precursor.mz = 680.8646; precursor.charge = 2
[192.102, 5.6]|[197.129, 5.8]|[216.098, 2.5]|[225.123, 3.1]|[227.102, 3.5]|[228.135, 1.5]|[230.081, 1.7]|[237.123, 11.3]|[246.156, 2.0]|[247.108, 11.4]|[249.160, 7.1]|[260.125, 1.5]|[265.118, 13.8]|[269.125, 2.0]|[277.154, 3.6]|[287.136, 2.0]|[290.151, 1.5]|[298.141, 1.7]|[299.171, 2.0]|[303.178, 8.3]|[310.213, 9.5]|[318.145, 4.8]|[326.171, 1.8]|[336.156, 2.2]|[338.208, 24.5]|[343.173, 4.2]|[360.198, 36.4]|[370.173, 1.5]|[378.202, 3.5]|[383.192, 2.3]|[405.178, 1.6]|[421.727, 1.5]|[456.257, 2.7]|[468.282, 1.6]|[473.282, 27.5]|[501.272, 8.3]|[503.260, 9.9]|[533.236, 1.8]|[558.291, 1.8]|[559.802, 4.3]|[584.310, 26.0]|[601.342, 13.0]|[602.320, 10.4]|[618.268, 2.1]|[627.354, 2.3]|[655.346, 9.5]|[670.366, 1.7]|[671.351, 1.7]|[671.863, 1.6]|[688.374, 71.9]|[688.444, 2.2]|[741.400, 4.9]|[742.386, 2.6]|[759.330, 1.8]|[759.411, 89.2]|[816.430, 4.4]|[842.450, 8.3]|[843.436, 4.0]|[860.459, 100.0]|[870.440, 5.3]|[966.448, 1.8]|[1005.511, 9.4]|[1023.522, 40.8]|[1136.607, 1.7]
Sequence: [Gln->pyro-Glu]-QIIYTASQIGGAR (99%)
Modifications: cyclisation to pyroglutamate on the N-terminus; Precursor mass error: -0.0 ppm; Protein: Uncharacterized protein (CT1445, Q8KCH6); Residues: 5-17; Taxon: Chlorobaculum tepidum; Order taken from the database: Q1-I2, A12-R13
Labelled peaks: 246.156 -> y2, 303.178 -> y3, 360.198 -> y4, 473.282 -> y5, 601.342 -> y6, 688.374 -> y7, 759.411 -> y8, 860.459 -> y9, 1023.522 -> y10, 1136.607 -> y11, 225.123 -> b2, 338.208 -> b3, 501.272 -> b4, 602.320 -> b5, 343.173 -> y4-NH3, 456.257 -> y5-NH3, 670.366 -> y7-H2O, 671.351 -> y7-NH3, 741.400 -> y8-H2O, 842.450 -> y9-H2O, 843.436 -> y9-NH3, 421.727 -> y9-H2O^2+, 1005.511 -> y10-H2O, 503.260 -> y10-H2O^2+, 559.802 -> y11-H2O^2+, 584.310 -> b5-H2O, 655.346 -> b6-H2O, 870.440 -> b8-H2O, 197.129 -> a2, 310.213 -> a3, 671.863 -> precursor-H2O^2+, 216.098 -> internal SQ, 228.135 -> internal IGG, 237.123 -> internal YT-CO, 247.108 -> internal YT-H2O, 249.160 -> internal IY-CO, 260.125 -> internal TAS, 265.118 -> internal YT, 269.125 -> internal ASQ-H2O, 277.154 -> internal IY, 287.136 -> internal ASQ, 299.171 -> internal QIG, 318.145 -> internal YTA-H2O, 336.156 -> internal YTA, 378.202 -> internal IYT

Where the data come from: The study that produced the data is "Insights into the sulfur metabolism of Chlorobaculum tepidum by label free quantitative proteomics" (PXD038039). The sample was sourced from Chlorobaculum tepidum TLS. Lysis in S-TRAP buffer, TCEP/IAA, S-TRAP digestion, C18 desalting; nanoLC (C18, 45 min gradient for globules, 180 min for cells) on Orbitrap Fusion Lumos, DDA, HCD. Sample conditions: material: extracellular sulfur globules; time: 40 hours post incubation. Enzyme: trypsin. How were the ions fragmented? By HCD.